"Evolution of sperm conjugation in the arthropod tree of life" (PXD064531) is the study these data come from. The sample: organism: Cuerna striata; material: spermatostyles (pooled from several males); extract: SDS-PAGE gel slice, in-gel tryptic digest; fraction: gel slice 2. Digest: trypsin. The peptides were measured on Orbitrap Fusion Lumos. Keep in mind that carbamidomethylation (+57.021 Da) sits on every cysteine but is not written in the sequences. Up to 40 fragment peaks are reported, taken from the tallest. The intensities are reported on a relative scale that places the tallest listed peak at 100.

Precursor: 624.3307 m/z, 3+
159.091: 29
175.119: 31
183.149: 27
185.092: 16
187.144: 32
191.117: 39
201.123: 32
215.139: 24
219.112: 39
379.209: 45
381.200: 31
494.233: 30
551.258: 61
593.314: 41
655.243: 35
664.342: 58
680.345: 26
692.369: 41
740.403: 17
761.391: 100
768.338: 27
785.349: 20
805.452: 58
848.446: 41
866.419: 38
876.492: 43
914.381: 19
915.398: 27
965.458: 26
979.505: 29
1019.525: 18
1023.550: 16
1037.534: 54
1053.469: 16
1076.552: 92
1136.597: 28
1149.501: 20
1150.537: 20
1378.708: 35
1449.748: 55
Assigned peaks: y7 761.391; y5 551.258; y6 664.342; b7 805.452; y3 379.209; b8 876.492; b6 692.369; b5 593.314; y1 175.119; y7++ 381.200; b4 494.233; b9 1023.550
Best match: DQLHVVLAFSPIGDGFR, 0.99
Modifications: none | Calculated mass: 1869.9737 Da | Precursor mass error: -1.8 ppm | Share of listed intensity explained: 39% | Bond coverage: 11 of 16 | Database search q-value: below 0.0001 | Protein match: AAA+ ATPase domain-containing protein (g.36594, A0A1B6F584) | Residues: 1412-1428 | Neutral mass: 1869.970 Da